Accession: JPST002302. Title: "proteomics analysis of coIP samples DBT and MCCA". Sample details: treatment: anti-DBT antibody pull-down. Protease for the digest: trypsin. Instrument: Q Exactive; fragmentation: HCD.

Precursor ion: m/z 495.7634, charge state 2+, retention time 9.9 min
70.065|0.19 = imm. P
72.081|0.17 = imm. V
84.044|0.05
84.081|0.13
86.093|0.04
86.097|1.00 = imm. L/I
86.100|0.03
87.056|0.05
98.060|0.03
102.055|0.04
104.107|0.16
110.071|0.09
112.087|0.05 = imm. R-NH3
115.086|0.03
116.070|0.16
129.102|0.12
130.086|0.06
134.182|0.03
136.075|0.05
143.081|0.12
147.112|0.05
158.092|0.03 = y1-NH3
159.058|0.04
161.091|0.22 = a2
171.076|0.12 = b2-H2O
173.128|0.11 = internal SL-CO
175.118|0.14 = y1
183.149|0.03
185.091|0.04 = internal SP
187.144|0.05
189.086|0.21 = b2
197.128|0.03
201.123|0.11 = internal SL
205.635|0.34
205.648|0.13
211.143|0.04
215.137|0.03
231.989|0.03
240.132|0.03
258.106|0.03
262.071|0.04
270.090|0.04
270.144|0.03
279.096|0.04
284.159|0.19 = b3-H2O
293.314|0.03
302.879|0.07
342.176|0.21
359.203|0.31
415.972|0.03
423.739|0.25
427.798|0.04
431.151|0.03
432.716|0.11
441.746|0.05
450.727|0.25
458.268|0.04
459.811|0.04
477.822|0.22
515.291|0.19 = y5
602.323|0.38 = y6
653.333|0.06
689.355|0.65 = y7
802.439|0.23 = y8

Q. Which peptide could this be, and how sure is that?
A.
1. TSLSSVSPGR	0.99

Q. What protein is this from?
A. E3 ubiquitin-protein ligase Topors (Topors, Q80Z37), residues 1019 to 1028.

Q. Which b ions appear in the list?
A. b2.

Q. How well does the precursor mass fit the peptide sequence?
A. Against the calculated m/z of 495.7644, the error is -1.9 ppm.